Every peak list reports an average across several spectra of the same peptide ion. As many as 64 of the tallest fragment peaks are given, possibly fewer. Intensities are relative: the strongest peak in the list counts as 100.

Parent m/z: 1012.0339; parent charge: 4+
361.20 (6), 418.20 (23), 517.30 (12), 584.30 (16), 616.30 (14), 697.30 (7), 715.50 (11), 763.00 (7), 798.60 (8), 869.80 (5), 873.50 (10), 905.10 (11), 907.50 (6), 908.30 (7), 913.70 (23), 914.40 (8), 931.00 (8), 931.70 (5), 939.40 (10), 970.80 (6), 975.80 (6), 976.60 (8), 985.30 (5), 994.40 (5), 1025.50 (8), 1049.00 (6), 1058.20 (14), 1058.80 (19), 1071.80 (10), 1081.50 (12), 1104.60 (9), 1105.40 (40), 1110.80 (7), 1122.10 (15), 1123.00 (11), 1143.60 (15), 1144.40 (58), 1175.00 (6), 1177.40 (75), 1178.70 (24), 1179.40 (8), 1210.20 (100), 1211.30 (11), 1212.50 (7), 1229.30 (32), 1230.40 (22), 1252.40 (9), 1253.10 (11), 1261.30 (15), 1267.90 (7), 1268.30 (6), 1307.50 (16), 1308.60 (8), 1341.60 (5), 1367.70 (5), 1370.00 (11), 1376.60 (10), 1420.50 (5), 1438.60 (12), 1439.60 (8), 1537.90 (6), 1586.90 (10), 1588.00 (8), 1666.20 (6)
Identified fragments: 361.20 [y3 +ADR], 418.20 [y4 +G], 517.30 [y5 +V], 616.30 [y6 +V], 715.50 [y7 +V], 873.50 [y9 +SA], 763.00 [y15 2+], 798.60 [y16 2+ +A], 905.10 [y19 2+ +AAA], 970.80 [y20 2+ +M], 1071.80 [y22 2+ +DS], 1122.10 [y23 2+ +T], 1178.70 [y24 2+ +I], 1370.00 [y28 2+], 913.70 [y28 3+], 1261.30 [b24 2+], 1586.90 [b30 2+], 1058.20 [b30 3+], 1144.40 [b33 3+ +SAV], 1177.40 [b34 3+ +V], 1210.20 [b35 3+ +V], 1229.30 [b36 3+ +G], 1252.40 [b24-H2O 2+], 1376.60 [b26 2+ or y14-NH3]
Candidate: LTAFELVYEKIPATLITDSMAAAAMVHQGVSAVVVGADR
Reliability: near certain
PTMs: none; Chemical formula: C180H294N46O55S2; Share of listed intensity explained: 58%; Backbone bonds with an ion: 14 of 38; Source protein: Methylthioribose-1-phosphate isomerase (Mri1, Q5HZE4); Protein positions: 211-249

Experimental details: The sample was obtained from Rattus norvegicus. Fragmentation was done with CID. Fragments were measured at unit resolution, so match them within 0.5 m/z.